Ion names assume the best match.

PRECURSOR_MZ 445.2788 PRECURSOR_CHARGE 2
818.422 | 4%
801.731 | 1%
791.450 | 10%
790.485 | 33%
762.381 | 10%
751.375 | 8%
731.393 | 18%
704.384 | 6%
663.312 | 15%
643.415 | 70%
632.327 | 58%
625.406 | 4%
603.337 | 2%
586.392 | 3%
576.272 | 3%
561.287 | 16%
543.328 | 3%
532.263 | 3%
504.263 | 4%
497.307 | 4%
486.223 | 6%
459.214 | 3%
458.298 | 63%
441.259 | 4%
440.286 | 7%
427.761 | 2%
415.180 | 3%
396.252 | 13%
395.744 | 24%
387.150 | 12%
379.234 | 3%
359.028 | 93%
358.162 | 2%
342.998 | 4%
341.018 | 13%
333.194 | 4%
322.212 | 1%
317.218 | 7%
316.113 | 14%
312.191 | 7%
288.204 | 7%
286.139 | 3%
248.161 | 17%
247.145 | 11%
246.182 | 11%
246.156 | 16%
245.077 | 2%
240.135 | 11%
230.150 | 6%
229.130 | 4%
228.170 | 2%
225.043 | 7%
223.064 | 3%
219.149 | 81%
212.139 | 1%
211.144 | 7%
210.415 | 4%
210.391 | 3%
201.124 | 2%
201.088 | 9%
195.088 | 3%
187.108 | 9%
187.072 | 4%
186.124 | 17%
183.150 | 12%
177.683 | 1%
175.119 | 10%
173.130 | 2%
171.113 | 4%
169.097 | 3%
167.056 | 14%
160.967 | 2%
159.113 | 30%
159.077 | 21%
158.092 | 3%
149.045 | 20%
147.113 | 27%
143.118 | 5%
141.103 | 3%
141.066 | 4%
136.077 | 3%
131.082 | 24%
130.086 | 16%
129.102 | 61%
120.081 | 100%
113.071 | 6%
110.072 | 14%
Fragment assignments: 147.113: y(1) +K | 248.161: y(2) +T | 458.298: y(4) +PI | 586.392: y(5) +K | 643.415: y(6) +G | 322.212: y(6)^2 | 790.485: y(7) +F | 395.744: y(7)^2 | 247.145: b(2) +VF | 129.102: y(1)-18 | 130.086: y(1)-17 | 230.150: y(2)-18 | 440.286: y(4)-18 | 625.406: y(6)-18 | 219.149: a(2) | 312.191: int PIT | 333.194: int FGK | 120.081: imm. F
Peptide call: VFGKPITK (99%)
Precursor error: -0.3 ppm; Explained intensity: 45%; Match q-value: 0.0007; Protein match: Formate-dependent phosphoribosylglycinamide formyltransferase (purT, P39771); Position in protein: 345-352; Organism: Bacillus subtilis; Order taken from the database: P5-I6

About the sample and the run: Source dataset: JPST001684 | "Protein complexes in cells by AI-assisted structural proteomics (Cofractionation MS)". The sample originates from Bacillus subtilis subsp. subtilis str. 168. Recorded for this sample: strain: 168. Protease for the digest: trypsin. Instrument: Q Exactive.